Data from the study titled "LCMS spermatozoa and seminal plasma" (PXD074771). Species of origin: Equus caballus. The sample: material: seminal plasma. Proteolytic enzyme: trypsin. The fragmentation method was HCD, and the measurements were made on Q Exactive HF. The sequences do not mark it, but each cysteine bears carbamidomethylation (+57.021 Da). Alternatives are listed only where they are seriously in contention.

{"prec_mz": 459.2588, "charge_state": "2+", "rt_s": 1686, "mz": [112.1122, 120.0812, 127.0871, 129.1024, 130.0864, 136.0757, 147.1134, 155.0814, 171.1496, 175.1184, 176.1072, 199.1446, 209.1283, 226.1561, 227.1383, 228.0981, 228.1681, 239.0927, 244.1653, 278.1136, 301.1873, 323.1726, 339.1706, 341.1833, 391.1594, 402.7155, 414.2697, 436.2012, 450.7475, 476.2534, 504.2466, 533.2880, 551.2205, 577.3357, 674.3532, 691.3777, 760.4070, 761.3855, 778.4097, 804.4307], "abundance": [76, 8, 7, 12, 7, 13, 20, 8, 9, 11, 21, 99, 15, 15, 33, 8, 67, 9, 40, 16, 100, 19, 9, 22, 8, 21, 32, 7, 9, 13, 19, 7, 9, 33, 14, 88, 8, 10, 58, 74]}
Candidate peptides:
1. (+26)-ISNYIGPK 85%
2. something unlisted 15%
Monoisotopic mass: 916.5018 Da | Precursor error: +1.3 ppm | Explained intensity: 75% | Bond coverage: 7 of 7 | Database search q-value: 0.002 | Observed mass: 916.503 Da | Stretches of unproven order: none
Peaks accounted for: a1 (112.1122); internal GP-CO (127.0871); y1-H2O (129.1024); y1-NH3 (130.0864); immonium Y (136.0757); y1 (147.1134); internal GP (155.0814); a2 (199.1446); b2-H2O (209.1283); y2-H2O (226.1561); b2 (227.1383); y2 (244.1653); internal NY (278.1136); y3 (301.1873); b3-H2O (323.1726); b3 (341.1833); y4 (414.2697); parent-NH3++ (450.7475); a4 (476.2534); b4 (504.2466); y5 (577.3357); b6 (674.3532); y6 (691.3777); y7-H2O (760.4070); y7-NH3 (761.3855); y7 (778.4097)